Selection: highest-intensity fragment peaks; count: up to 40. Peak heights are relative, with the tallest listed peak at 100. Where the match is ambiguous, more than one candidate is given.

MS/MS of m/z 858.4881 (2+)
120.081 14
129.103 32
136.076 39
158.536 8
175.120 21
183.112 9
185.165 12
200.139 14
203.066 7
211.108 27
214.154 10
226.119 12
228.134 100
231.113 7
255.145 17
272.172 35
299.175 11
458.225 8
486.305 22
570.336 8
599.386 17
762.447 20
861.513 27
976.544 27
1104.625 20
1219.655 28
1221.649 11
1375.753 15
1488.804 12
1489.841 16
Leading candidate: VQLGVDKDVYLTIPR, firm
Chemical formula: C78H130N20O23
Error: -0.1 ppm
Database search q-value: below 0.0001
From protein: serine-type D-Ala-D-Ala carboxypeptidase (dacA, B4EV04)
Protein positions: 317-331
Taxon: Proteus mirabilis
Residues the ladder does not order: V1-Q2, G4-V5, T12-I13
Labelled peaks:
* 136.076 = Imm-Y
* 175.120 = y1
* 200.139 = a2
* 211.108 = b2-NH3
* 228.134 = b2
* 255.145 = y2-NH3
* 272.172 = y2
* 458.225 = internal VDKD
* 486.305 = y4
* 599.386 = y5
* 762.447 = y6
* 861.513 = y7
* 976.544 = y8
* 1104.625 = y9
* 1219.655 = y10
* 1375.753 = y12

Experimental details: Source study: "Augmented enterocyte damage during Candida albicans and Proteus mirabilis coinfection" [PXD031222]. Species listed for the study: Candida albicans and Proteus mirabilis HI4320. The sample: strain: HI4320; medium: KBM cell culture medium; treatment: none (unconditioned medium); time: 5 h. The proteins were cleaved with trypsin. Measured on Q Exactive HF.